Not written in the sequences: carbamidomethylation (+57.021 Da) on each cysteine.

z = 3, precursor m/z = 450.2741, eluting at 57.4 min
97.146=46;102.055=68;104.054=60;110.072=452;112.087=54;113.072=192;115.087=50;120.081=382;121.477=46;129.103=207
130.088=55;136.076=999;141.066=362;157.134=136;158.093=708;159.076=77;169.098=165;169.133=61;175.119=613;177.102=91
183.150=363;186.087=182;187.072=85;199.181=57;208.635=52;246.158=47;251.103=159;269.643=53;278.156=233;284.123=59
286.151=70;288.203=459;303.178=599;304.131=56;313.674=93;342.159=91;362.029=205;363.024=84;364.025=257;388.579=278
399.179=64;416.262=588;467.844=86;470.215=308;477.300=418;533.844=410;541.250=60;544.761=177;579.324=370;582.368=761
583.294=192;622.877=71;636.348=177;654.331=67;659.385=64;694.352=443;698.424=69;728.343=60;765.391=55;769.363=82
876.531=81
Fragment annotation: y1 +R (175.119), y2 +L (288.203), y6 (698.424), y8++ +VR (477.300), y9++ +I (533.844), y10++ +P (582.368), y10+++ (388.579), b2 +NA (186.087), a2 (158.093), Imm-E (102.055), Imm-R-NH3 (112.087)
Likeliest peptide: NAPIVRPLAELR, probability 99%
Mods: none | Calculated mass: 1347.7987 Da | Mass error: +1.3 ppm | Matched intensity: 31% | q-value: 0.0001 | Source protein: Pantothenate synthetase (panC, A1B2L1) | Taxon: Paracoccus denitrificans | Stretches of unproven order: N1-A2, V5-R6, P7-E10

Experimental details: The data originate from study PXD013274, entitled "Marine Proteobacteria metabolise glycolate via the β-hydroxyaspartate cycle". Sample species: Paracoccus denitrificans PD1222. Sample details: strain: PD1222; material: cells; time: mid-exponential phase; extract: SDS lysate, tryptic peptides (SP3). Digestion of the proteins employed trypsin. Instrument = Q Exactive.